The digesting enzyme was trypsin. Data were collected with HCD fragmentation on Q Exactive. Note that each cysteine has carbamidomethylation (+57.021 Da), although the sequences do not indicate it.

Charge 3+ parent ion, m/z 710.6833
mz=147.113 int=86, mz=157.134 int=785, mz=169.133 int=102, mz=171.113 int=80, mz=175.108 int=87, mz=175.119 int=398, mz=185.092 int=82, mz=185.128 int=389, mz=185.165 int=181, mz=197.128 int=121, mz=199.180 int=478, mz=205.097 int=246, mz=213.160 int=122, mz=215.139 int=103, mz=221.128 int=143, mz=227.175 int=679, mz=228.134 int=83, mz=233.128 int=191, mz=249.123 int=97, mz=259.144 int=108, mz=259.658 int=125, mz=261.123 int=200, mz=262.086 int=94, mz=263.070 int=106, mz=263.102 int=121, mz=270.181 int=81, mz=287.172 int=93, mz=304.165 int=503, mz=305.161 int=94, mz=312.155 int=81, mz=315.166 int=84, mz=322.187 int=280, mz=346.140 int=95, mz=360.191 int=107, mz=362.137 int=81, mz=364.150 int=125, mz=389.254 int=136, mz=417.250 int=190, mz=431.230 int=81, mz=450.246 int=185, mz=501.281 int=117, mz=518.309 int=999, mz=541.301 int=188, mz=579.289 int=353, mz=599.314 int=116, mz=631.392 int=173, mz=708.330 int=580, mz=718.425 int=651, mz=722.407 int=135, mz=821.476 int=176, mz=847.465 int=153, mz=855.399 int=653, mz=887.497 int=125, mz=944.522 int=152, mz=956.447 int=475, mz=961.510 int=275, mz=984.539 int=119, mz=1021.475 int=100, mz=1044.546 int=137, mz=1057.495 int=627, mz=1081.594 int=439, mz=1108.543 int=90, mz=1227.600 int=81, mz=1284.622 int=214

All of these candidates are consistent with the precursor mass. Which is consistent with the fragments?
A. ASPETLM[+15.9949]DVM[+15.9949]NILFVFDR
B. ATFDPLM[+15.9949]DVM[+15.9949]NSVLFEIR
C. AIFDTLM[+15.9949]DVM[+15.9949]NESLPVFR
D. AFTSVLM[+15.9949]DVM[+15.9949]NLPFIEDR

C
Tally of matched b and y ions: 2 for A, 2 for B, 10 for C and 2 for D.

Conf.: 99%
Peak annotations:
y1: 175.12
y2: 322.19
y4: 518.31
y4++: 259.66
y5: 631.39
y6: 718.43
y7: 847.47
y8: 961.51
y9: 1108.54
b2: 185.13
y2-NH3: 305.16
y4-NH3: 501.28
y9-CH4SO: 1044.55
y17-NH3++: 1021.48
a2: 157.13
int(FDT-H2O): 346.14
int(M[+15.9949]DV): 362.14
int(FDT): 364.15